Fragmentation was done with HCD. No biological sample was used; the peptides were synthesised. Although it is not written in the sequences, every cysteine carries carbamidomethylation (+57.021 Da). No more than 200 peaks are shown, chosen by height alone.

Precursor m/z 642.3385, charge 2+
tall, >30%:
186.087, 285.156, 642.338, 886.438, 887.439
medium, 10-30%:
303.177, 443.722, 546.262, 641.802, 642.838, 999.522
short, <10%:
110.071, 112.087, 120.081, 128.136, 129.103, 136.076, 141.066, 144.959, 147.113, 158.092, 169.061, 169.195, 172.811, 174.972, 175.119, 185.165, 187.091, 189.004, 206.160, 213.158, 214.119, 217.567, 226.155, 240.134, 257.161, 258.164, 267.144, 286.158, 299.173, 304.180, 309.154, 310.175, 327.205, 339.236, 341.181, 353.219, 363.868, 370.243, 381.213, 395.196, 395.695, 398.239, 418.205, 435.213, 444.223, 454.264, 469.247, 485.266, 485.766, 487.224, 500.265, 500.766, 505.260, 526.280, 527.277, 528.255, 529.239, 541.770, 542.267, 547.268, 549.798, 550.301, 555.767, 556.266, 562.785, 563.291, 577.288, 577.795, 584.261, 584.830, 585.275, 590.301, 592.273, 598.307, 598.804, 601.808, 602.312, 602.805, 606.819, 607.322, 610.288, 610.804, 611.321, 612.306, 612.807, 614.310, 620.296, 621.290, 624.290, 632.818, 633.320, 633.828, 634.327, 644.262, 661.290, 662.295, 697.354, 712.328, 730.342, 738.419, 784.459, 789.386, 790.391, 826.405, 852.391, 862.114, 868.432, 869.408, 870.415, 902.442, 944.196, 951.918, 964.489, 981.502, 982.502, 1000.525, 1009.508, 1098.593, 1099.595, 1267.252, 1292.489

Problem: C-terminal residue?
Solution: That is arginine (R).

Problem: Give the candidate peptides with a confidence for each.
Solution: ANVLPKDQDQR [99%]

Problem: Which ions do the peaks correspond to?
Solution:
112.087: imm(R-NH3)
158.092: a2
169.061: b2-NH3
175.119: y1
185.165: int. VL-CO
186.087: b2
187.091: b2 M+1
213.158: int. VL
214.119: int. NV
226.155: int. PK
257.161: a3
258.164: a3 M+1
267.144: b3-H2O
285.156: b3
286.158: b3 M+1
303.177: y2
304.180: y2 M+1
327.205: int. NVL
341.181: int. PKD
370.243: a4
381.213: b4-NH3
395.196: y6²⁺
395.695: y6²⁺ M+1
398.239: b4
418.205: y3
435.213: y7-NH3²⁺
443.722: y7²⁺
444.223: y7²⁺ M+1
454.264: int. LPKD
500.265: y8²⁺
500.766: y8²⁺ M+1
528.255: y4-H2O
529.239: y4-NH3
546.262: y4
547.268: y4 M+1
549.798: y9²⁺
550.301: y9²⁺ M+1
598.307: y10-NH3²⁺
598.804: y10-NH3²⁺ M+1
606.819: y10²⁺
607.322: y10²⁺ M+1
642.338: precursor²⁺
642.838: precursor²⁺ M+1
644.262: y5-NH3
661.290: y5
662.295: y5 M+1
712.328: int. PKDQDQ
738.419: b7
789.386: y6
790.391: y6 M+1
868.432: y7-H2O
869.408: y7-NH3
870.415: y7-NH3 M+1
886.438: y7
887.439: y7 M+1
981.502: b9
982.502: b9 M+1
999.522: y8
1000.525: y8 M+1
1098.593: y9
1099.595: y9 M+1

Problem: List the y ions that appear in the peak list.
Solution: y1, y2, y3, y4, y5, y6, y7, y8, y9 and y10.

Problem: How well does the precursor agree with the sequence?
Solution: The calculated m/z is 642.3388, so the error is -0.4 ppm.

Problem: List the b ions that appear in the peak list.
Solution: b2, b3, b4, b7 and b9.